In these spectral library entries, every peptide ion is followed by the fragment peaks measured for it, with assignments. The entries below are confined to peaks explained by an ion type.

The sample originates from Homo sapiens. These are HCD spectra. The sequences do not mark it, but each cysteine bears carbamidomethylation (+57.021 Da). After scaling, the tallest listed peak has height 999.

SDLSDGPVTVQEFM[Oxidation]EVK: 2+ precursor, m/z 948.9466
147.113: I = 139 y1
201.123: I = 85 LS internal
203.066: I = 155 b2
246.181: I = 70 y2
298.140: I = 100 b3-H2O
316.150: I = 524 b3
385.171: I = 159 b4-H2O
403.185: I = 91 b4
500.195: I = 128 b5-H2O
518.207: I = 102 b5
522.257: I = 133 y4
575.229: I = 117 b6
661.838: I = 100 y11(2+)
669.330: I = 143 y5
771.361: I = 91 b8
798.374: I = 235 y6
862.429: I = 120 y7-CH4SO
909.399: I = 145 y7-NH3
926.420: I = 742 y7
1025.492: I = 639 y8
1062.545: I = 347 y9-CH4SO
1126.544: I = 999 y9
1258.664: I = 147 y11-CH4SO
1322.668: I = 436 y11
1379.687: I = 331 y12
Estimated probability: 99%

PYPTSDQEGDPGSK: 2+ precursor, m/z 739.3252
129.103: I = 19 y1-H2O
136.076: I = 41 immonium Y
147.113: I = 17 y1
171.112: I = 31 PT-CO internal
199.108: I = 29 PT internal
216.134: I = 20 y2-H2O
233.128: I = 588 a2
242.113: I = 23 PGS internal
261.124: I = 265 b2
370.210: I = 37 y4-H2O
388.219: I = 999 y4
401.167: I = 77 PTSD internal
560.269: I = 31 y6
609.268: I = 534 y12(2+)
690.803: I = 46 y13(2+)
1019.421: I = 95 y10
1090.423: I = 122 b10
1120.473: I = 120 y11
1217.526: I = 462 y12
Estimated probability: 99%

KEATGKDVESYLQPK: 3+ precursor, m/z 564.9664
129.103: I = 999 y1-H2O
136.076: I = 235 immonium Y
147.114: I = 164 y1
226.156: I = 185 y2-H2O
230.114: I = 391 ATG internal
240.135: I = 171 b2-H2O
244.166: I = 795 y2
354.215: I = 119 y3-H2O
355.200: I = 132 y3-NH3
365.691: I = 228 b7(2+)
485.310: I = 137 y4
559.291: I = 481 prec-NH3(3+)
718.373: I = 228 y13(2+)
735.406: I = 449 y6
774.385: I = 117 y14-NH3(2+)
782.903: I = 296 y14(2+)
864.448: I = 438 y7
963.516: I = 127 y8
1078.546: I = 115 y9
Estimated probability: 99%

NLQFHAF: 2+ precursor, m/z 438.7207
110.071: I = 39 immonium H
120.081: I = 53 immonium F
166.085: I = 29 y1
200.139: I = 999 a2
209.103: I = 46 HA internal
211.107: I = 41 b2-NH3
228.134: I = 292 b2
237.122: I = 32 y2
285.133: I = 153 FH internal
356.171: I = 54 y3-H2O
374.181: I = 241 y3
381.699: I = 116 y6(2+)
389.217: I = 42 LQF internal
430.207: I = 34 prec-NH3(2+)
484.226: I = 46 QFHA internal
521.251: I = 282 y4
632.287: I = 313 y5-NH3
649.307: I = 554 y5
762.393: I = 42 y6
Estimated probability: 99%